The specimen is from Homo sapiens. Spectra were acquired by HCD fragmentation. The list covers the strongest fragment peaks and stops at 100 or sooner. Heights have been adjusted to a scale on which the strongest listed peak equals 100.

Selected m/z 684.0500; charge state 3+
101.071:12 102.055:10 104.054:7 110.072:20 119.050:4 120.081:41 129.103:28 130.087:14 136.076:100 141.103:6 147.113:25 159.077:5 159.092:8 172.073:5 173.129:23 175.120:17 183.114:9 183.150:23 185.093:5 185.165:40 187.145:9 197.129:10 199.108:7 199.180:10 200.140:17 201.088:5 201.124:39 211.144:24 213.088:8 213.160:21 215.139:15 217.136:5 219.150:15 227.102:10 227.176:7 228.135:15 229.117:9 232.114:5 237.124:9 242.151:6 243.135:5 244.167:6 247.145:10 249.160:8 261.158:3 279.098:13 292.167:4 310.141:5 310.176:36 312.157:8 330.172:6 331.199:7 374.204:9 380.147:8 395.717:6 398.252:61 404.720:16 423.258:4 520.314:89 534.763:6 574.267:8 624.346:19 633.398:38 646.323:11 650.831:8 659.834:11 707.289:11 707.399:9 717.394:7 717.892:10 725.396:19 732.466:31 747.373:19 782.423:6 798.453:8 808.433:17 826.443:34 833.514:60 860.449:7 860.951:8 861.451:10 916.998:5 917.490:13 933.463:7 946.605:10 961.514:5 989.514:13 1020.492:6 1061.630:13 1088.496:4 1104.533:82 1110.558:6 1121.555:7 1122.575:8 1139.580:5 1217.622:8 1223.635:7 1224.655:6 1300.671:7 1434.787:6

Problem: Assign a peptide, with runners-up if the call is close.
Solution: RLQPQ(deam)TTYDITVLPIYK
Reliability: 0.90

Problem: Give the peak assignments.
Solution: 101.07 immonium Q; 129.10 y1-H2O; 130.09 y1-NH3; 136.08 immonium Y; 147.11 y1; 173.13 internal TV-CO; 183.11 internal TV-H2O; 183.15 internal LP-CO; 185.17 internal VL-CO; 187.15 internal IT-CO; 197.13 internal IT-H2O; 199.11 internal PQ(deam)-CO; 201.12 internal TV; 211.14 internal LP; 213.16 internal VL; 215.14 internal IT; 227.10 internal PQ(deam); 229.12 internal DI; 242.15 internal LQ; 279.10 internal YD; 292.17 y2-H2O; 310.18 y2; 380.15 internal TYD; 398.25 b3; 404.72 b7-H2O^2+; 423.26 y3; 520.31 y4; 624.35 b5; 633.40 y5; 650.83 b11-H2O^2+; 659.83 b11^2+; 707.29 internal PQ(deam)TTYD; 725.40 b6; 732.47 y6; 798.45 a7; 808.43 b7-H2O; 826.44 b7; 833.51 y7; 946.61 y8; 961.51 a8; 989.51 b8; 1061.63 y9; 1104.53 b9; 1217.62 b10

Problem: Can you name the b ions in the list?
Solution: b3, b5, b6, b7, b8, b9, b10 and b11.

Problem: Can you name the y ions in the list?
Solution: y1, y2, y3, y4, y5, y6, y7, y8 and y9.

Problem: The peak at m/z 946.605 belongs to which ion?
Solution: Assignment for m/z 946.605: y8, i.e. the last 8 residues (ITVLPIYK), charge 1+.

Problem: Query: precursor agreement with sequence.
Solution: Error in ppm: +6.6 (calculated m/z 684.0455).